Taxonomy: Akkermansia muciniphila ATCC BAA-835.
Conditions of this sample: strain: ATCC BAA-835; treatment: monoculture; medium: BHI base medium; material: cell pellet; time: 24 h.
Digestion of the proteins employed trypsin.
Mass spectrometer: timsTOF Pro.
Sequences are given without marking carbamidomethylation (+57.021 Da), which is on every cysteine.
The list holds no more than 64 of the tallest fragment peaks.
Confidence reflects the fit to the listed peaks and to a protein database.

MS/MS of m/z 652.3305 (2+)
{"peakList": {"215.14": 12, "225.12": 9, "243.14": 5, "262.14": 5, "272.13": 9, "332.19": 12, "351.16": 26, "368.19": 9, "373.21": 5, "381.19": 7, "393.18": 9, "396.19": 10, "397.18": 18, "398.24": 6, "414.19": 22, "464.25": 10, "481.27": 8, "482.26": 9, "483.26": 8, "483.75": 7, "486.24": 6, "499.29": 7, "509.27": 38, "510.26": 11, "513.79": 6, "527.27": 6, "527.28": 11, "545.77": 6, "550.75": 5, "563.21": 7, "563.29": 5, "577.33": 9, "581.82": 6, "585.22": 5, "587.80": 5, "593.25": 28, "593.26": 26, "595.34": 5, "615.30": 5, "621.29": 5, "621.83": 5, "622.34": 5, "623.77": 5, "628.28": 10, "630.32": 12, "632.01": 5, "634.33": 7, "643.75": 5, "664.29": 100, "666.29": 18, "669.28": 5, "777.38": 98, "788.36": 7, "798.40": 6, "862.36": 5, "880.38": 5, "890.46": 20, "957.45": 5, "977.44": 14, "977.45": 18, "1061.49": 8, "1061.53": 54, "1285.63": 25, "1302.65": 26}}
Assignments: 215.14 is a2, 225.12 is b2-H2O, 243.14 is b2, 262.14 is y2, 393.18 is y3, 396.19 is b4-H2O, 398.24 is internal IGNI, 414.19 is b4, 499.29 is a5, 509.27 is b5-H2O, 510.26 is b5-NH3, 527.28 is b5, 587.80 is y11²⁺, 593.26 is y5, 622.34 is b6-H2O, 664.29 is y6, 777.38 is y7, 890.46 is y8, 1061.53 is y10
Proposed sequence: EIGNIIAEAMDK
Confidence: confident
Competing matches: none found
Theoretical neutral mass: 1302.6490 Da; Precursor mass error: -1.9 ppm; Matched intensity: 52%; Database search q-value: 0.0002; Residues whose order the peaks leave open: G3-N4, E8-A9, D11-K12